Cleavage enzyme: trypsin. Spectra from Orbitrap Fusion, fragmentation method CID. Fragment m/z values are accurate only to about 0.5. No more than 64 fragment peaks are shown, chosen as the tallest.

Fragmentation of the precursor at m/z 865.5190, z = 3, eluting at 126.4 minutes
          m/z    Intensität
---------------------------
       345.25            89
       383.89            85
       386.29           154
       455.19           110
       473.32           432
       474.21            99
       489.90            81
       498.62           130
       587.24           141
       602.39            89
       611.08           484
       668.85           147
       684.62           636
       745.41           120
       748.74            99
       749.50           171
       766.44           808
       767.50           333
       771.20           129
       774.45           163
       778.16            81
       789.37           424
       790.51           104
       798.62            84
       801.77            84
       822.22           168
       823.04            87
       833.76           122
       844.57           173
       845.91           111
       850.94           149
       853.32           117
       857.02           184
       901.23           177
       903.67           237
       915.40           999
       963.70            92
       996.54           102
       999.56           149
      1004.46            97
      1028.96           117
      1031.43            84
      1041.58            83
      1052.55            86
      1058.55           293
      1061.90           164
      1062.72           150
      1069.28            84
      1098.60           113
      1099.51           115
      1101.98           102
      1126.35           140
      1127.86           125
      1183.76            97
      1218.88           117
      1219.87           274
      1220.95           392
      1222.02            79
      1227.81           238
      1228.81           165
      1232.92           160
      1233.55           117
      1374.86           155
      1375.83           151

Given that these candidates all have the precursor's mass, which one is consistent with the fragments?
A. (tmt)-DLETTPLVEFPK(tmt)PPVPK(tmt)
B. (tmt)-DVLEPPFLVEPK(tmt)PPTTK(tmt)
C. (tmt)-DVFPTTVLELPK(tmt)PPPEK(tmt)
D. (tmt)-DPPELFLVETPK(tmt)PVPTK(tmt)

Option A.

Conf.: 99%
Annotated peaks:
915.40	b12 2+
766.44	y5
684.62	y8 2+
611.08	y7 2+
473.32	y2
789.37	b5
1220.95	y7
767.50	y5 M+1
1227.81	b9
903.67	y12 2+
1228.81	b9 M+1
1061.90	b15 2+
1374.86	b10
1375.83	b10 M+1
999.56	b7
587.24	b3
1098.60	b8
790.51	b5 M+1
474.21	y2 M+1
963.70	b13 2+
345.25	b1
383.89	y5 2+
1069.28	y15 2+
798.62	y10 2+
1222.02	y7 M+1